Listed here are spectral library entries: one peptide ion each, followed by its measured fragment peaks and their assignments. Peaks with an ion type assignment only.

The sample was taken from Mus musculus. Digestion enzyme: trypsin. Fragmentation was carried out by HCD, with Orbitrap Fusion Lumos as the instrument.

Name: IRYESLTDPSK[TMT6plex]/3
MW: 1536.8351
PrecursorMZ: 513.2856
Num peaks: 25
136.076 55 imm(Y)
157.097 46 internal-PS-CO
185.092 70 internal-PS
217.082 65 internal-ES
230.170 182 cleaved tag
253.166 197 b2-NH3
270.192 79 b2
280.684 275 y3^2
376.276 442 y1
445.297 65 y2-H2O
463.308 999 y2
534.304 78 a4
542.350 69 y3-H2O
560.361 804 y3
562.298 166 b4
621.335 137 a5
631.320 145 b5-H2O
649.330 414 b5
675.387 70 y4
734.420 217 a6
762.415 114 b6
835.467 58 a7
845.452 64 b7-H2O
863.469 48 b7
978.488 188 b8
How sure: 0.99

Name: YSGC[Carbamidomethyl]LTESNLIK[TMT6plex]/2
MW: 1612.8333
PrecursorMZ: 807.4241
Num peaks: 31
133.043 169 imm(C(cam))
136.076 256 imm(Y)
202.082 48 internal-SN
218.059 142 internal-GC[Carbamidomethyl]
223.108 112 a2
230.170 245 cleaved tag
231.097 44 internal-TE
233.092 57 b2-H2O
246.127 94 internal-C[Carbamidomethyl]L-CO
251.103 163 b2
274.122 45 internal-C[Carbamidomethyl]L
290.114 162 b3-H2O
305.092 202 internal-SGC[Carbamidomethyl]
308.124 46 b3
315.167 48 internal-SNL
376.276 999 y1
440.160 93 a4
468.155 73 b4
489.360 739 y2
602.444 324 y3
699.461 48 y4-NH3
716.487 304 y4
786.493 47 y5-NH3
803.519 697 y5
914.551 119 y6-H2O
915.536 47 y6-NH3
932.561 422 y6
1015.598 63 y7-H2O
1016.582 52 y7-NH3
1033.609 655 y7
1146.693 182 y8
How sure: 0.99